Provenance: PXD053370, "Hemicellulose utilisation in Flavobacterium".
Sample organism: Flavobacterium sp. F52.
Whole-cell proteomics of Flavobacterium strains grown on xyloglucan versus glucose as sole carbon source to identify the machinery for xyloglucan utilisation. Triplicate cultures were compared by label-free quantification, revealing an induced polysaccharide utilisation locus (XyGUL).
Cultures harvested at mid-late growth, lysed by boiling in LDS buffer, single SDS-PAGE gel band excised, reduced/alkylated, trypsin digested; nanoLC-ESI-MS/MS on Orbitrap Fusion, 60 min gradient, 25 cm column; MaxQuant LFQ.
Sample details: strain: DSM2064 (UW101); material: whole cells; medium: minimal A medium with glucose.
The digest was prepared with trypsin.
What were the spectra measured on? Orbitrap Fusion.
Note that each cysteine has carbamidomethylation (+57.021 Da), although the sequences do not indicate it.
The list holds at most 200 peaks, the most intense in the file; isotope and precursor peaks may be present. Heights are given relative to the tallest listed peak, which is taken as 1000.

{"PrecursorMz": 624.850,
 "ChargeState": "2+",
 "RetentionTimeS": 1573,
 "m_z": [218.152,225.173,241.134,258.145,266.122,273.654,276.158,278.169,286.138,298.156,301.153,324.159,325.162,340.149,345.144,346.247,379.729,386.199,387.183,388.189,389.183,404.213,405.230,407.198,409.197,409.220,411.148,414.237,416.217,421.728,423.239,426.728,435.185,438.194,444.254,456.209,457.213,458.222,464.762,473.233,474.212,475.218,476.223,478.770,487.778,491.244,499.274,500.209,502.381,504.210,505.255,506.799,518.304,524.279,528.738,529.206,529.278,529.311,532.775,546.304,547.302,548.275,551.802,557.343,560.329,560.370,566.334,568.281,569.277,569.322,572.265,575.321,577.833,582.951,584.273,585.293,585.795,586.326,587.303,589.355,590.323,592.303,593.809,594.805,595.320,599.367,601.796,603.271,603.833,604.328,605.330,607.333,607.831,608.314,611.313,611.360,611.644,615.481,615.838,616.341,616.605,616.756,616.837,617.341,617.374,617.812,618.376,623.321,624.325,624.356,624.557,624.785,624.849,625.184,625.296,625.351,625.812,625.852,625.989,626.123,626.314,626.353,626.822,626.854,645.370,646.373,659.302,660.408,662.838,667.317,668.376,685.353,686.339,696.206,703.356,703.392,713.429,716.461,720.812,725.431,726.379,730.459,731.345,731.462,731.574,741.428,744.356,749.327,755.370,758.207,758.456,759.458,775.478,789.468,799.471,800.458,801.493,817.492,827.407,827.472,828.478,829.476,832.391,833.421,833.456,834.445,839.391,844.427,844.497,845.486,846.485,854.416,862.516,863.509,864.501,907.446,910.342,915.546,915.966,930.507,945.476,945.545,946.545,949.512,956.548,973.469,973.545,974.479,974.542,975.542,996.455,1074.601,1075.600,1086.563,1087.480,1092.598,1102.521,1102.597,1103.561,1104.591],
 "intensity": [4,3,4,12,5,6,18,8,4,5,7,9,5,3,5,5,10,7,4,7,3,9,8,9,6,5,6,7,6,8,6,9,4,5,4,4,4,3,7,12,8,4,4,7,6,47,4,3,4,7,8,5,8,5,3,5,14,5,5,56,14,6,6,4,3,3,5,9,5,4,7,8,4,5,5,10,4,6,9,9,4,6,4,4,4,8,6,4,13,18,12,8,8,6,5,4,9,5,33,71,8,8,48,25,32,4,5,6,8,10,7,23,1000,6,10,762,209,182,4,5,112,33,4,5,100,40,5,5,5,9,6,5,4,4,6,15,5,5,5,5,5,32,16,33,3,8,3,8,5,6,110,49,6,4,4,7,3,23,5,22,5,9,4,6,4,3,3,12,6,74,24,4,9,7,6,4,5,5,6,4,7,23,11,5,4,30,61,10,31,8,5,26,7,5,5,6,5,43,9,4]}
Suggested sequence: RLFEVLSQEK
Chance of being right: 0.99
Formula: C56H93N15O17; Calculated mass: 1247.6874 Da; Share of listed intensity explained: 71%; Backbone bonds with an ion: 7 of 9; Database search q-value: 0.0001; Observed mass: 1247.685 Da
Fragment matches: 624.849: parent++, 625.351: parent++ M+1, 625.852: parent++ M+2, 758.456: b6, 645.370: b5, 845.486: b7, 616.341: parent-NH3++, 973.545: b8, 546.304: b4, 759.458: b6 M+1, 616.837: parent-NH3++ M+1, 491.244: y4, 1102.597: b9, 646.373: b5 M+1, 615.838: parent-H2O++, 730.459: a6, 617.374: a5, 974.542: b8 M+1, 1074.601: y9-H2O, 617.341: parent-NH3++ M+2, 846.485: b7 M+1, 817.492: a7, 945.545: a8, 827.472: b7-H2O, 604.328: y5, 276.158: y2, 703.392: y6, 529.278: b4-NH3, 473.233: y4-H2O, 605.330: y5 M+1, 258.145: y2-H2O, 946.545: a8 M+1, 379.729: b6++, 587.303: y5-NH3, 404.213: y3, 474.212: y4-NH3, 518.304: a4, 741.428: b6-NH3, 975.542: b8 M+2, 386.199: y3-H2O, 414.237: b7-H2O++, 478.770: b8-NH3++, 1075.600: y9-H2O M+1, 551.802: b9++, 1092.598: y9, 423.239: b7++, 586.326: y5-H2O, 618.376: a5 M+1, 828.478: b7-H2O M+1, 387.183: y3-NH3, 475.218: y4-NH3 M+1, 458.222: int(LSQE)
Likely co-fragmented peptide: RGDGPTFLEMK (2+, m/z 625.81): 407.198: y3, 731.345: b7, 844.427: b8, 973.469: b9